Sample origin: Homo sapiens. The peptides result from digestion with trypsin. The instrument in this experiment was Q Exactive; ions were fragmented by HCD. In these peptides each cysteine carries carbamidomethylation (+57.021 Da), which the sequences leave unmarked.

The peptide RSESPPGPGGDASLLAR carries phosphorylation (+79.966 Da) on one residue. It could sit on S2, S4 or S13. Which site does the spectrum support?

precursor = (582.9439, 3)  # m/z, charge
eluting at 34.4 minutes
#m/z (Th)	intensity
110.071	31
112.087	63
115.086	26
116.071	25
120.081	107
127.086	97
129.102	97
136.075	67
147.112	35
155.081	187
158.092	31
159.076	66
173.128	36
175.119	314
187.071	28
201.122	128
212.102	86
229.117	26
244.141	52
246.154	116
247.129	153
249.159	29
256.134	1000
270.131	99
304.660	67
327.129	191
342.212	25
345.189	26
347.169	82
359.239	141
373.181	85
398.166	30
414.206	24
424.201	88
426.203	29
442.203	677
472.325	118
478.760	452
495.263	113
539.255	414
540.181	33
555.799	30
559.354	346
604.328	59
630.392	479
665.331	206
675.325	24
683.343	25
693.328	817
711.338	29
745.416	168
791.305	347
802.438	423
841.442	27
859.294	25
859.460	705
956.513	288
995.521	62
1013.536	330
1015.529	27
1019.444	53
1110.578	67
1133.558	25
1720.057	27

A fit to b2 at 244.141 and b3 at 373.181 is obtained with S4 and not with S2. Checked against y10(2+) at 478.760, y6 at 630.392 and y9 at 859.460: S4 fits, no fit for S13. The residue carrying it is S4: RSES[Phospho]PPGPGGDASLLAR.

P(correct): 0.99
Labelled peaks: {"imm. R-NH3": 112.09, "int(PG-CO)": 127.09, "int(PG)": 155.08, "y1-NH3": 158.09, "int(AS)": 159.08, "int(SL-CO)": 173.13, "y1": 175.12, "int(DA)": 187.07, "int(SL)": 201.12, "int(GPG)": 212.10, "b2": 244.14, "y2": 246.15, "b5-H3PO4(2+)": 270.13, "int(PGGD)": 327.13, "y3-NH3": 342.21, "a3": 345.19, "b7-H3PO4(2+)": 347.17, "y3": 359.24, "b3": 373.18, "int(PGGDA)": 398.17, "b9-H3PO4(2+)": 424.20, "b4-H3PO4": 442.20, "y4": 472.33, "y10(2+)": 478.76, "b5-H3PO4": 539.26, "b4": 540.18, "y12(2+)": 555.80, "y5": 559.35, "y13(2+)": 604.33, "y6": 630.39, "b7-H3PO4": 693.33, "y7": 745.42, "b7": 791.31, "y8": 802.44, "y9-H2O": 841.44, "y9": 859.46, "y10": 956.51, "y11-H2O": 995.52, "y11": 1013.54, "b11-H3PO4": 1019.44, "y12": 1110.58}